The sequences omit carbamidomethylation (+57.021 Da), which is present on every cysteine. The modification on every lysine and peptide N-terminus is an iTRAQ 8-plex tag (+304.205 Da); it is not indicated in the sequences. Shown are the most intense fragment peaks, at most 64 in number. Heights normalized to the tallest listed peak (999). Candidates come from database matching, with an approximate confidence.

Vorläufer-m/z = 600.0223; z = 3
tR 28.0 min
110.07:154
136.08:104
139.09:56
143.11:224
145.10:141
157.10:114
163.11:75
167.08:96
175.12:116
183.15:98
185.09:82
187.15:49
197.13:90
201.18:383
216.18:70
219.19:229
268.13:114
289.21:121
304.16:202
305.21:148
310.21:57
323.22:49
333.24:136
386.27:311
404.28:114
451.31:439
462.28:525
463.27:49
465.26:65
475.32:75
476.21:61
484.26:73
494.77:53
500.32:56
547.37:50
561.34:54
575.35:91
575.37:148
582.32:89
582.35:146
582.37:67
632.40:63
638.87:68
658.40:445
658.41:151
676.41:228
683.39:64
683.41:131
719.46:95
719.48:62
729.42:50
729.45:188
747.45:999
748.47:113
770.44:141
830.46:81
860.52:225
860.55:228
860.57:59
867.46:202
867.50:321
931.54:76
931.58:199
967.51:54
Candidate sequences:
#1 EIVTLAPSTMK [0.99]
Modifications: only the fixed ones
Matched intensity: 30%
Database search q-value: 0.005
Protein match: Actin beta like 2 (ACTBL2, A0ABI7ZHG2)
Protein positions: 317-327
Organism: Felis catus
Precursor neutral mass: 1797.045 Da
Identified fragments:
110.07:154 (?)
136.08:104 (?)
139.09:56 (?)
143.11:224 (?)
145.10:141 (?)
157.10:114 (?)
163.11:75 (?)
167.08:96 (?)
175.12:116 (?)
183.15:98 (?)
185.09:82 (?)
187.15:49 (?)
197.13:90 (?)
201.18:383 (?)
216.18:70 (?)
219.19:229 (?)
268.13:114 (?)
289.21:121 (?)
304.16:202 (?)
305.21:148 (whole tag)
310.21:57 (?)
323.22:49 (?)
333.24:136 (?)
386.27:311 (?)
404.28:114 (?)
451.31:439 (y1)
462.28:525 (?)
463.27:49 (?)
465.26:65 (?)
475.32:75 (?)
476.21:61 (?)
484.26:73 (?)
494.77:53 (?)
500.32:56 (?)
547.37:50 (?)
561.34:54 (?)
575.35:91 (?)
575.37:148 (?)
582.32:89 (?)
582.35:146 (?)
582.37:67 (y2)
632.40:63 (?)
638.87:68 (?)
658.40:445 (?)
658.41:151 (?)
676.41:228 (?)
683.39:64 (?)
683.41:131 (y3)
719.46:95 (?)
719.48:62 (?)
729.42:50 (?)
729.45:188 (b4-H2O)
747.45:999 (b4)
748.47:113 (?)
770.44:141 (y4)
830.46:81 (?)
860.52:225 (?)
860.55:228 (b5)
860.57:59 (?)
867.46:202 (?)
867.50:321 (y5)
931.54:76 (?)
931.58:199 (b6)
967.51:54 (?)

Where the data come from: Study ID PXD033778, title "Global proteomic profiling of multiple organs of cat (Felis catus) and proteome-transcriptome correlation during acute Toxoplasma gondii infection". The sample comes from Felis catus. Sample details: time: 7 days post-infection. The digest was prepared with trypsin. MS/MS acquired on TripleTOF 5600.